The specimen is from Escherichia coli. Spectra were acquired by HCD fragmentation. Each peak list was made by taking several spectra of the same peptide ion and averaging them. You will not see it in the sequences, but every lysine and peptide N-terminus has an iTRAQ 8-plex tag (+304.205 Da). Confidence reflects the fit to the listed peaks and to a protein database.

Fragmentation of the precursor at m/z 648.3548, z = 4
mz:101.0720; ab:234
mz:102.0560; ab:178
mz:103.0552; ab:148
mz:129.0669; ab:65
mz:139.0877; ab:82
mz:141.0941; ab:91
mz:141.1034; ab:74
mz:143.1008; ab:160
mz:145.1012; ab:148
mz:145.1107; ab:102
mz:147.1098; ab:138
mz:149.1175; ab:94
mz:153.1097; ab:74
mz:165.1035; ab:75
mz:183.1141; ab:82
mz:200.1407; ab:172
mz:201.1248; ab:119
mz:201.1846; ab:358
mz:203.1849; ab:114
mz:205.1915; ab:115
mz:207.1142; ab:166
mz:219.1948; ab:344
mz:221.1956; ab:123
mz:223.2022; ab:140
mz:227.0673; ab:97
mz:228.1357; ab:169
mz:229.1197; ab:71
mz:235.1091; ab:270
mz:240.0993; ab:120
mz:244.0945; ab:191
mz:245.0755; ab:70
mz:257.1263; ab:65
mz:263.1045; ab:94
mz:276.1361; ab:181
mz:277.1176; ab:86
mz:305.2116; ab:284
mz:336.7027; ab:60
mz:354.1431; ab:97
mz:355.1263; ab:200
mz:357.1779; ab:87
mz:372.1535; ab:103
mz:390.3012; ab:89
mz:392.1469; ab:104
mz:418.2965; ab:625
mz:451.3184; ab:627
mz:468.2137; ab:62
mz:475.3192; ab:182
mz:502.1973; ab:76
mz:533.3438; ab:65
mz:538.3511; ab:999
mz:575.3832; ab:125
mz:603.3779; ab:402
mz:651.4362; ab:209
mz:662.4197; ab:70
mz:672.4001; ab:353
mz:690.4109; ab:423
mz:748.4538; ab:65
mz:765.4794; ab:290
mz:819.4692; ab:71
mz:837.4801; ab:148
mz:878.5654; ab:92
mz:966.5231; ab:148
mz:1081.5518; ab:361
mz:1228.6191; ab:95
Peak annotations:
451.32,y1 +K
538.35,y2 +S
651.44,y3 +L
765.48,y4 +N
878.57,y5 +L
418.30,b1 +I
475.32,b2 +G
603.38,b4 +GA
690.41,b5 +S
837.48,b6 +F
966.52,b7 +E
1081.55,b8 +D
1228.62,b9 +F
748.45,y4-NH3
672.40,b5-H2O
819.47,b6-H2O
390.30,a1
575.38,a4
662.42,a5
129.07,internal GA
183.11,internal LS-H2O
200.14,internal LN-CO
201.12,internal LS
207.11,internal SF-CO
227.07,internal ED-H2O
228.14,internal LN
229.12,internal DL
235.11,internal SF
244.09,internal QD
245.08,internal ED
257.13,internal QQ
263.10,internal DF
276.14,internal FQ
277.12,internal FE
357.18,internal QDL
372.15,internal QQD
392.15,internal FED
101.07,imm(Q)
102.06,imm(E)
305.21,tag ion
First choice: IGGASFEDFQQDLLNLSK (0.99)
Modifications: only the fixed ones
Molecular formula: C102[13C]14H184N28[15N]2O36
Residues whose order the peaks leave open: G3-A4, Q10-L13